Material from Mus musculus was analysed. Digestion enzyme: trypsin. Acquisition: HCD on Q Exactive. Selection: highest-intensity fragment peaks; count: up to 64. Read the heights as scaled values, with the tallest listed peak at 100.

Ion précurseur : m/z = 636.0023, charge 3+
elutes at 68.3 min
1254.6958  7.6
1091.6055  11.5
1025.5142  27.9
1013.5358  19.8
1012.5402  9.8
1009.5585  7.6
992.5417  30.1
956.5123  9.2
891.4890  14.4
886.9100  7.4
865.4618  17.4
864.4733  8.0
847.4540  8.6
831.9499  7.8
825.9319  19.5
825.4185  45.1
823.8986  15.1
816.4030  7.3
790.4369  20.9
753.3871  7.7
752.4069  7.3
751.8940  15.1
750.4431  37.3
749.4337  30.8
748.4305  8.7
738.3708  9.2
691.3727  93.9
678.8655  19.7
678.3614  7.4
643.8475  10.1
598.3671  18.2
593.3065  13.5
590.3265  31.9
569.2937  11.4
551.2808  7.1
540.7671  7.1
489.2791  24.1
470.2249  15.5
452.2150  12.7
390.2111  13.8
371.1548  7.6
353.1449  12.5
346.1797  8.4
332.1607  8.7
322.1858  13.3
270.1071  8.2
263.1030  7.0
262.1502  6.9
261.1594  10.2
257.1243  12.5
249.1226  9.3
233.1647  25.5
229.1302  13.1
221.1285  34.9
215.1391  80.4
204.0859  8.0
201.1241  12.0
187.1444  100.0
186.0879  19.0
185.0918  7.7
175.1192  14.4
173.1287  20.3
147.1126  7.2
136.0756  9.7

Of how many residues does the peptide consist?
Residue count: 18.

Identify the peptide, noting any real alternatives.
TIMPDGTVVTTVTTVQSR
Match confidence: 0.99

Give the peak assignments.
y1 at 175.12; a2 at 187.14; b2 at 215.14; y2 at 262.15; PDG internal at 270.11; b3 at 346.18; PDGT internal at 371.15; y3 at 390.21; PDGTV internal at 470.22; y4 at 489.28; PDGTVV internal at 569.29; y5 at 590.33; y6 at 691.37; y7 at 790.44; y8 at 891.49; y9 at 992.54; y10 at 1091.61

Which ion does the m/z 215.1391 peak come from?
Ion b2 is the peak at m/z 215.1391: the first 2 residues (TI), charge 1+.

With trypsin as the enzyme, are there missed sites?
No, none.